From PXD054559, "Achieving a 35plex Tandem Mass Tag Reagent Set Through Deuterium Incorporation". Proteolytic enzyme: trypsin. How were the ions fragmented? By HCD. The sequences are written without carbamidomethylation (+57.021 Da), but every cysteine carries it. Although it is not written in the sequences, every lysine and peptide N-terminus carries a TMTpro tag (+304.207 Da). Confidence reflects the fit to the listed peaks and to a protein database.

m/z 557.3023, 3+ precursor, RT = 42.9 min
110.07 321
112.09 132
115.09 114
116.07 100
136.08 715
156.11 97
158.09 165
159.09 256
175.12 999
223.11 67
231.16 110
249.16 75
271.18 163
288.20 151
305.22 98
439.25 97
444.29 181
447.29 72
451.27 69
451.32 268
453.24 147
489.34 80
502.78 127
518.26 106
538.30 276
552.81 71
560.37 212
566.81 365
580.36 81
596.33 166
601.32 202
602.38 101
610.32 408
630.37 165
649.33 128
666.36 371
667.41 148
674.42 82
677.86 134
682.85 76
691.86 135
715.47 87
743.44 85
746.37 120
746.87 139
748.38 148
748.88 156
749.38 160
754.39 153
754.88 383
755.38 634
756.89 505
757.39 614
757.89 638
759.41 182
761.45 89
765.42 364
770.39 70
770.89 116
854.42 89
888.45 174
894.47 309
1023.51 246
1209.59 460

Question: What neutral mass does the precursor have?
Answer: Taking the proton mass 1.00728 off the m/z and then multiplying by 3 gives 1668.885 Da.

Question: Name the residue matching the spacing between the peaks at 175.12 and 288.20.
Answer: The peaks are 113.08 apart, matching leucine or isoleucine (L/I) with residue mass 113.08.

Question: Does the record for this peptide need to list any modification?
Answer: No reportable modification.

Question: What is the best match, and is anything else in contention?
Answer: RWEEVQSYIR
Conf.: near certain
Competing matches: none in contention

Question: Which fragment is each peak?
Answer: 112.09 imm R-NH3; 136.08 imm Y; 158.09 y1-NH3; 159.09 imm W; 175.12 y1; 231.16 b1 2+; 271.18 y2-NH3; 288.20 y2; 305.22 tag ion; 451.27 y3; 453.24 b4 2+; 502.78 b5 2+; 538.30 y4; 566.81 b6 2+; 601.32 b7-H2O 2+; 610.32 b7 2+; 630.37 b2-NH3; 649.33 y5-NH3; 666.36 y5; 682.85 b8-H2O 2+; 691.86 b8 2+; 759.41 b3-NH3; 765.42 y6; 888.45 b4-NH3; 894.47 y7; 1023.51 y8; 1209.59 y9

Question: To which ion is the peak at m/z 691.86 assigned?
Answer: It is b8 2+ at m/z 691.86: the first 8 residues (RWEEVQSY), charge 2+.

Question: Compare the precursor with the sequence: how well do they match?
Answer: The expected m/z is 557.3042, making the error -3.5 ppm.

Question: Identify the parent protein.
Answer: Kinectin (KTN1, Q86UP2), residues 496 to 505.